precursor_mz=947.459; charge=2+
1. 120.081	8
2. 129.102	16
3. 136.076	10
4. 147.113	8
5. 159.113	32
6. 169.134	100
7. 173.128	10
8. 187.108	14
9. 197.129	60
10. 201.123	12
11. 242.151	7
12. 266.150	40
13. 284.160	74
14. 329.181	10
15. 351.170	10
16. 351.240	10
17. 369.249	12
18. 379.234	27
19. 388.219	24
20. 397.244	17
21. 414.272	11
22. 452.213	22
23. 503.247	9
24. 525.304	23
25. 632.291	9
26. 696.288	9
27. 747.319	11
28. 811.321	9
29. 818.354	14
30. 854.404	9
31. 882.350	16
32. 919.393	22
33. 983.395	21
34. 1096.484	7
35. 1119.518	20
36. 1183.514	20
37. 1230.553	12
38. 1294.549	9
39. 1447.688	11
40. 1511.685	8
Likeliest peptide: SVPVSLQSLTADEDTGM[Oxidation]K (prob. 0.99)
Theoretical neutral mass: 1892.9037 Da
Explained intensity: 61%
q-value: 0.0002
From protein: Solute carrier family 22 member 2 (Slc22a2, O70577)
Organism: Mus musculus
Neutral mass: 1892.903 Da
Residues the ladder does not order: S1-V2, S5-Q7, E13-D14, G16-M17
Explained peaks: y1-H2O (129.10); y1 (147.11); a2 (159.11); b2 (187.11); b3-H2O (266.15); b3 (284.16); internal SLQ (329.18); y3 (351.17); y4-CH4SO (388.22); internal PVSL (397.24); y4 (452.21); y5-CH4SO (503.25); internal PVSLQ (525.30); y6-CH4SO (632.29); y6 (696.29); y7-CH4SO (747.32); y7 (811.32); y8-CH4SO (818.35); y16(2+) (854.40); y8 (882.35); y9 (983.40); y10 (1096.48); y11-CH4SO (1119.52); y11 (1183.51); y12-NH3 (1294.55); y14-CH4SO (1447.69); y14 (1511.69)

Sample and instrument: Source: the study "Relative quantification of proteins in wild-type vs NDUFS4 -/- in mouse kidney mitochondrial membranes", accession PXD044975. Taxon: Mus musculus. Experimental condition: material: kidney mitochondrial membranes; genotype: wild type; health: healthy; time: age 4-5 weeks. Proteolysis: trypsin. Instrument: Q Exactive HF, HCD.